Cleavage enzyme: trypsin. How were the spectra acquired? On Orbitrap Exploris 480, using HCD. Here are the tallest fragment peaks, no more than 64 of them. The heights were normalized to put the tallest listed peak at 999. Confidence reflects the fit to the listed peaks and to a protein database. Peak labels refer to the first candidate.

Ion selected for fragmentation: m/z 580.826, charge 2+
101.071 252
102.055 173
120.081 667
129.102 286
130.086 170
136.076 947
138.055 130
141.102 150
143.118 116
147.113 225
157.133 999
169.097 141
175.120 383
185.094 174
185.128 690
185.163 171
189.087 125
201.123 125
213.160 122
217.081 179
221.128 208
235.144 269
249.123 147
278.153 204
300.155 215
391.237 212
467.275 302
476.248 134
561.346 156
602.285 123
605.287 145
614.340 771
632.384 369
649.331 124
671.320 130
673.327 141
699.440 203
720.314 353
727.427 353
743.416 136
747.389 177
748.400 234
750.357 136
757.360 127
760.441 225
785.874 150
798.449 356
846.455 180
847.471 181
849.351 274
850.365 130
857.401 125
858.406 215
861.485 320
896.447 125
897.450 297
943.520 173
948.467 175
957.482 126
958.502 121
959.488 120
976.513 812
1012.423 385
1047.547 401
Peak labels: imm. Q = 101.07, y1-H2O = 129.10, y1-NH3 = 130.09, y1 = 147.11, a2 = 157.13, b2 = 185.13, y2 = 278.15, b3 = 300.16, y3 = 391.24, y5 = 561.35, y6 = 632.38, y7-NH3 = 743.42, y7 = 760.44, y8 = 861.49, y9-H2O = 958.50, y9-NH3 = 959.49, y9 = 976.51, y10 = 1047.55
First choice: LADTQAAVIMK (probable)
Modifications: none
Chemical formula: C50H89N13O16S
Backbone bonds with an ion: 9 of 10
Precursor neutral mass: 1159.637 Da
Likely also present: RAPAAFIYEDEATER/3 at m/z 580.29, with y1 = 175.12, b5 = 467.28, y4 = 476.25, y5 = 605.29, b6 = 614.34, y6 = 720.31, b7 = 727.43, y8 = 1012.42